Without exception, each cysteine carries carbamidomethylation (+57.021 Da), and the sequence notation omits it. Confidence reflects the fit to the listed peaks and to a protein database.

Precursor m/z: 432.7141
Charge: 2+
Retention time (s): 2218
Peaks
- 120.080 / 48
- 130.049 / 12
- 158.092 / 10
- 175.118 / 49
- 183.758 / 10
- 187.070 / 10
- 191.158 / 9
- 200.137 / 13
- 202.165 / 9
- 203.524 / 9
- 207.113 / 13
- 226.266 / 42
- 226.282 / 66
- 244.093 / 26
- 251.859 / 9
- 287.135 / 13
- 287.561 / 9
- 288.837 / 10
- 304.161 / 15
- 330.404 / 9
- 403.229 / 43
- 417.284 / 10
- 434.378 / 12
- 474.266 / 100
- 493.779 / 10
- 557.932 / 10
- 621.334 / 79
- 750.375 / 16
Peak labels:
175.118	y1 +R
304.161	y2 +E
403.229	y3 +V
474.266	y4 +A
621.334	y5 +F
750.375	y6 +E
244.093	b3 +GGE
158.092	y1-NH3
287.135	y2-NH3
187.070	int. GE
120.080	immonium F
What it could be:
* GGEFAVER | 0.99
Chemical formula: C37H57N11O13; Calculated monoisotopic mass: 863.4137 Da; Mass error: -0.1 ppm; Intensity explained: 61%; Bond coverage: 6 of 7; From protein: ATP synthase gamma chain, chloroplastic (ATPC, P12113); Residues: 254-261; Order taken from the database: none

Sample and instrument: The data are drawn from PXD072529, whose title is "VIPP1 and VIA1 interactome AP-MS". The study covers Synechocystis sp. PCC 6803 and Chlamydomonas reinhardtii. Experimental condition: extract: co-immunoprecipitation eluate, in-gel trypsin digest. The sample was digested using trypsin. MS/MS fragmentation: HCD.